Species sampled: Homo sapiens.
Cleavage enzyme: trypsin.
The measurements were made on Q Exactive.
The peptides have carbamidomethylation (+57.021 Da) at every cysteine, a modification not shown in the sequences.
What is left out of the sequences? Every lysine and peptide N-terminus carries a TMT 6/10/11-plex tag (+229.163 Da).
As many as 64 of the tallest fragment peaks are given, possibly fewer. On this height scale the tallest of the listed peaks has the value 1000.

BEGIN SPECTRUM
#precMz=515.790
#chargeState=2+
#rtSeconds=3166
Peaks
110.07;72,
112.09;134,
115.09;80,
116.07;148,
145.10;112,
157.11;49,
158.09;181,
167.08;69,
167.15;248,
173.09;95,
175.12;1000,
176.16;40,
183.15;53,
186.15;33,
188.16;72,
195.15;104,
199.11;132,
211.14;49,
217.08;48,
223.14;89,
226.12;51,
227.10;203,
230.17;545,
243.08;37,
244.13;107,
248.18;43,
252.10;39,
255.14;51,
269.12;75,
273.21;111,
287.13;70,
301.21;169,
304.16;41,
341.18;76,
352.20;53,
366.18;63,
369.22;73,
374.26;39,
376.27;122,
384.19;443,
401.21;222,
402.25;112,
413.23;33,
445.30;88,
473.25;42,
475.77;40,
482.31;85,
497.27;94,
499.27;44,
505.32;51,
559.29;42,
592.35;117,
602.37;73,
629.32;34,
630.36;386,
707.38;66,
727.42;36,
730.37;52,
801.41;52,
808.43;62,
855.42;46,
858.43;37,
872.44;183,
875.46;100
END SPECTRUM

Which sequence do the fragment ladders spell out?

The precursor has m/z 515.790 and charge 2+, which gives a neutral mass of 1029.565 Da.

For the y series, read from the C-terminus and start from water plus a proton (19.018):
y1 175.12: +156.10 = R
y2 304.16: +129.04 = E
y3 401.21: +97.05 = P
y5 629.32: +228.11 = tentatively D + L/I, or E + V, or M + P, order unknown
y6 730.37: +101.05 = T
Step from the last y ion to MH+: 300.20 = A with the terminal +229.16

Start at 1.007 (a proton) and follow the b series from the N-terminus:
b1 301.21: +300.20 = A with the terminal +229.16
b2 402.25: +101.04 = T
b4 630.36: +228.11 = tentatively D + L/I, or E + V, or M + P, order unknown
b5 727.42: +97.06 = P
What remains between the final b ion and the whole peptide (MH+, less water)? 285.14 = tentatively E + R, or V + W, order unknown

These singly charged ions give only part of the sequence: AT{228.11}PER.

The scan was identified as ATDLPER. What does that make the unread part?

228.11 Da is DL, whose residues add up to 228.111.
Total: 1029.566 Da calculated, 1029.565 Da from the precursor.

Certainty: fairly confident
What each peak is:
175.12: y1
304.16: y2
401.21: y3
629.32: y5
730.37: y6
301.21: b1
402.25: b2
630.36: b4
727.42: b5
157.11: y1-H2O
158.09: y1-NH3
287.13: y2-NH3
384.19: y3-NH3
497.27: y4-NH3
499.27: b3-H2O
273.21: a1
374.26: a2
602.37: a4
183.15: int LP-CO
199.11: int PE-CO
211.14: int LP
217.08: int TD
227.10: int PE
112.09: imm(R-NH3)
230.17: intact tag